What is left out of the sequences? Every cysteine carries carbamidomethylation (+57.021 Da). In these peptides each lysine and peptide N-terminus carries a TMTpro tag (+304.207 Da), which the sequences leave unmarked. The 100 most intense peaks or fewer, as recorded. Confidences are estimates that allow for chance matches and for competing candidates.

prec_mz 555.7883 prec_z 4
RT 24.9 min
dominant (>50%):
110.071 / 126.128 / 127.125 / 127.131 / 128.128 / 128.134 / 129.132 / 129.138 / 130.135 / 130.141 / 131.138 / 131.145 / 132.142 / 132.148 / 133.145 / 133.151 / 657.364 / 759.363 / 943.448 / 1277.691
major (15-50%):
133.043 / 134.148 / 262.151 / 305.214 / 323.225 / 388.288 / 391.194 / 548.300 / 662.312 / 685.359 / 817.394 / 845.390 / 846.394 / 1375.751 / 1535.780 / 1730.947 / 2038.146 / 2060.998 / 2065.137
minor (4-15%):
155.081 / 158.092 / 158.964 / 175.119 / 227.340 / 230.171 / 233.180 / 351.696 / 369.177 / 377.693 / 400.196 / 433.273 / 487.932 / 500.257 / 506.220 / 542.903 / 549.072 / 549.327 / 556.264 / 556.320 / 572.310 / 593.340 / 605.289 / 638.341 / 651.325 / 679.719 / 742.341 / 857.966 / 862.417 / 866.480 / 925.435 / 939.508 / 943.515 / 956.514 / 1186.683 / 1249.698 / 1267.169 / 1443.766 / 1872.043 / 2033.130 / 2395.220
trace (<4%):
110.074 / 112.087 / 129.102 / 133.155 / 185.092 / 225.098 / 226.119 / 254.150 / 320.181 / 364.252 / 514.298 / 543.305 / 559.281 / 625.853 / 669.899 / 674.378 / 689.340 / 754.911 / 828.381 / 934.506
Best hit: QDHCKPSPGVN[Deamidated]ESR, probability 99%
Mods: deamidation on N11
Mass error: -0.4 ppm
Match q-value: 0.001
Protein match: N-terminal EF-hand calcium-binding protein 2 (Necab2, F1LQY6)
Species: Rattus norvegicus
Peak labels:
110.07 → imm. H
112.09 → imm. R-NH3
126.13 → reporter
127.13 → reporter
127.13 → reporter
128.13 → reporter
128.13 → reporter
129.13 → reporter
129.14 → reporter
130.14 → reporter
130.14 → reporter
131.14 → reporter
131.15 → reporter
132.14 → reporter
132.15 → reporter
133.04 → imm. C(cam)
133.15 → reporter
133.15 → reporter
133.16 → reporter
134.15 → reporter
155.08 → internal-PG
158.09 → y1-NH3
175.12 → y1
185.09 → internal-PS
254.15 → internal-PGV
262.15 → y2
305.21 → cleaved tag
369.18 → internal-PGVN[Deamidated]
391.19 → y3
433.27 → b1
487.93 → b7+++
506.22 → y4
548.30 → b2
572.31 → b10+++
593.34 → internal-CK
605.29 → y5
657.36 → a3
662.31 → y6
685.36 → b3
742.34 → y7-NH3
759.36 → y7
817.39 → a4
828.38 → y8-H2O
845.39 → b4
846.39 → b4 isotope
857.97 → b10++
925.44 → y9-H2O
943.45 → y9
1249.70 → a5
1277.69 → b5
1375.75 → y10
1443.77 → b7-H2O
1535.78 → y11

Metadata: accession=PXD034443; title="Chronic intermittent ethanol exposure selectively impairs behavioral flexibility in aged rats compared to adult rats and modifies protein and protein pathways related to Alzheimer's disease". Sample species: Rattus norvegicus. Sample details: material: hippocampus; time: young adult (8 weeks old at start); tmt mix: ethanol gavage and water gavage rats; fraction: 19. Protein cleavage by trypsin. MS instrument: Q Exactive HF.